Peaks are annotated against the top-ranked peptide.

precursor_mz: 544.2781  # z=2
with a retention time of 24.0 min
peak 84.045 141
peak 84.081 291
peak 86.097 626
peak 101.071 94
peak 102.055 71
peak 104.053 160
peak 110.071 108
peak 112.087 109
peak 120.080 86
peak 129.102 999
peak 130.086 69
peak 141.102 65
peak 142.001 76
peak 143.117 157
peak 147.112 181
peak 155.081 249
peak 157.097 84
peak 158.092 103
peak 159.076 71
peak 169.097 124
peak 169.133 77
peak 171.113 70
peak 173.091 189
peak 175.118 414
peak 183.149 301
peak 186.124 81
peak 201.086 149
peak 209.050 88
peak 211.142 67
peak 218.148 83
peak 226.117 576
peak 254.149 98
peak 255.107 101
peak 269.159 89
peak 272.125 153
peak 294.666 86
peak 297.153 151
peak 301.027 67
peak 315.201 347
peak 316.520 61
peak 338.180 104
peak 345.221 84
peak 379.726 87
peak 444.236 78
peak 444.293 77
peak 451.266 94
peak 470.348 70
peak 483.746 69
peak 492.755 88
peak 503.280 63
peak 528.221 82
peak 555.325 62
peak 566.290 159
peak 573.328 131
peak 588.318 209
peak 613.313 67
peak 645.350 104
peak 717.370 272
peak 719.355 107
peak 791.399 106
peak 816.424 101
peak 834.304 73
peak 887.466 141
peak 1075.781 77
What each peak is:
y1 175.118
y2 338.180
y3 451.266
y4 588.318
y4^2 294.666
y5 717.370
y6 816.424
y7 887.466
y7^2 444.236
b2 201.086
b3 272.125
y1-17 158.092
a1 102.055
a2 173.091
imm(E-18) 84.045
imm(L/I) 86.097
imm(H) 110.071
imm(R-17) 112.087
Suggested sequence: EAAVEHLYR
Est. probability: 99%
Modified residues: none | Monoisotopic mass: 1086.5458 Da | Mass error: -3.8 ppm | Backbone bonds with an ion: 7 of 8 | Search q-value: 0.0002 | Protein match: histidine kinase (NITMOv2_3271, A0A0K2GFN3) | Residues: 1605-1613 | Measured neutral mass: 1086.542 Da

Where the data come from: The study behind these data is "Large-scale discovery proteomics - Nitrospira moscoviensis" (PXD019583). This sample is of Nitrospira moscoviensis origin. Sample conditions: run type: fraction series; strain: M-1; genome: NZ_CP011801.1; material: cells; medium: NOB mineral salts medium with nitrite; setting: membrane bioreactor, steady state; extract: soluble protein fraction, high pH reversed-phase fractionated; fraction: high pH fraction 2. Cleaved with trypsin. Mass spectrometer: Q Exactive.